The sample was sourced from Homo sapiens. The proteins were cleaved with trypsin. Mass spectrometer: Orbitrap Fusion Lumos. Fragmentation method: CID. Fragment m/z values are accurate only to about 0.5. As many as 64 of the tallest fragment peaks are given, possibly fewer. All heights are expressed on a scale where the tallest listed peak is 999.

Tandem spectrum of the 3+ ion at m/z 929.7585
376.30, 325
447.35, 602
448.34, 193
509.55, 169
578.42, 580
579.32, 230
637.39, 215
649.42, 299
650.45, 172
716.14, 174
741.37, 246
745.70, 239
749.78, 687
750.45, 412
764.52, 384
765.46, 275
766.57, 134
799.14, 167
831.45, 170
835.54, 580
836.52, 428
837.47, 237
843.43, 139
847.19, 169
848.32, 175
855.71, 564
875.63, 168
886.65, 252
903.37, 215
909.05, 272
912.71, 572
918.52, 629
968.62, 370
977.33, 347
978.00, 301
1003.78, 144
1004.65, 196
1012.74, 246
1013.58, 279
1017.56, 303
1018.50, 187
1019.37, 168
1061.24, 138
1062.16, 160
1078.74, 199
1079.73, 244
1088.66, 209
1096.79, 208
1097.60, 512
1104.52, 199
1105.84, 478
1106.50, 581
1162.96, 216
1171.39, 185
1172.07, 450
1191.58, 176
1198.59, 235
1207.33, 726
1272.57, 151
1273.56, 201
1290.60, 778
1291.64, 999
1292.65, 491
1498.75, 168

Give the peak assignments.
376.30 y1 +K(+229.16), 447.35 y2 +A, 578.42 y3 +M, 649.42 y4 +A, 764.52 y5 +D, 835.54 y6 +A, 1078.74 y8 +GW, 749.78 y12++, 799.14 y13++ +V, 831.45 b5, 1017.56 b7 +GE, 1104.52 b8 +S, 1191.58 b9 +S, 1290.60 b10 +V, 855.71 b14++, 977.33 b16++ +GW, 1012.74 b17++ +A, 1105.84 b19++ +DA, 1171.39 b20++ +M, 1272.57 b10-H2O, 1273.56 b10-NH3, 448.34 y2 isotope, 579.32 y3 isotope, 1018.50 b7 isotope

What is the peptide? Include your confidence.
1) (+229.16)-ENENDGESSVGTNM(+15.99)GWADAMAK(+229.16)	0.99

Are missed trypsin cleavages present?
No site was missed.

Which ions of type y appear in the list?
y1, y2, y3, y4, y5, y6, y8, y12 and y13.

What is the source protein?
RRP15-like protein (RRP15, Q9Y3B9), residues 77 to 98.

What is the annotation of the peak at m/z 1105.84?
m/z 1105.84 is identified as b19++, representing the first 19 residues (ENENDGESSVGTNMGWADA), charge 2+.